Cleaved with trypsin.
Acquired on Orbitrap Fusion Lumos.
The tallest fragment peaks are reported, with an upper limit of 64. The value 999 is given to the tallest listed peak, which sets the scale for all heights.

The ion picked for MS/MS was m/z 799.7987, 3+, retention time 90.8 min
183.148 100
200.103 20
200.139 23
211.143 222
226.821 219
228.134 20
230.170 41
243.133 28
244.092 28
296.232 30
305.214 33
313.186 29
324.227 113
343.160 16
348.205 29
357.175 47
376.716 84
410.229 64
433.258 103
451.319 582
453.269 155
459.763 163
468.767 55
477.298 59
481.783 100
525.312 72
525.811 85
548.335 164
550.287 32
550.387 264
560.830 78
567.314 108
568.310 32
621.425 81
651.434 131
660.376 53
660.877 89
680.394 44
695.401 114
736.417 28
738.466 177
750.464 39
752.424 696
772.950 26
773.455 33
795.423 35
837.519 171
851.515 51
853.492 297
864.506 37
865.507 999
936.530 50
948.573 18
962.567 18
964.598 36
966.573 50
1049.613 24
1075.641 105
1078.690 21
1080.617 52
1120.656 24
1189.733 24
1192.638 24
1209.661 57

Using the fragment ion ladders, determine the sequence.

The precursor m/z of 799.7987 at charge 3+ translates to a neutral mass of 2396.374 Da.

From the C-terminus, the y series, with water plus one proton (19.018) as its origin:
y1 451.319: +432.301 = K(+304.21)
y2 550.387: +99.068 = V
y3 651.434: +101.047 = T
y4 738.466: +87.032 = S
y5 853.492: +115.026 = D
y6 966.573: +113.081 = L/I
y7 1080.617: +114.044 = N
y8 1209.661: +129.044 = E
Gap from the last y ion to MH+: 1187.72 = an open gap

Take a proton (1.007) as the start and read the b series from the N-terminus:
b2 477.298: +476.291 = possibly A + T, after taking off the terminal +304.21 (order not shown)
b3 548.335: +71.037 = A
b4 695.401: +147.066 = F
b5 752.424: +57.023 = G
b6 865.507: +113.083 = L/I
b7 962.567: +97.060 = P
b8 1075.641: +113.074 = L/I

Given the precursor mass, the b ion at 1075.641 and the y ion at 1209.661 break bonds that are 113.09 apart: L/I

Result: <476.291>AFGLPLLENLDSTVK[TMTpro], incomplete where a mass is shown. L is written for L/I.

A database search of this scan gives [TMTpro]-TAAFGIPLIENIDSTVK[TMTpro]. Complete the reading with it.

Gap 476.291 -> [TMTpro]-TA (476.292)
Peptide mass: 2396.381 Da (calculated).

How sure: 0.99
Explained peaks: IP-CO internal at 183.148, NI-CO internal at 200.139, IP internal at 211.143, NI internal at 228.134, IE internal at 243.133, EN internal at 244.092, whole tag at 305.214, IPL internal at 324.227, NID internal at 343.160, IEN internal at 357.175, y1 at 451.319, PLIE internal at 453.269, b2 at 477.298, b3 at 548.335, y2 at 550.387, PLIEN internal at 567.314, y3 at 651.434, PLIENI internal at 680.394, b4 at 695.401, y4 at 738.466, b5 at 752.424, y5 at 853.492, b6 at 865.507, y6-H2O at 948.573, b7 at 962.567, y6 at 966.573, b8 at 1075.641, y7 at 1080.617, y8-NH3 at 1192.638, y8 at 1209.661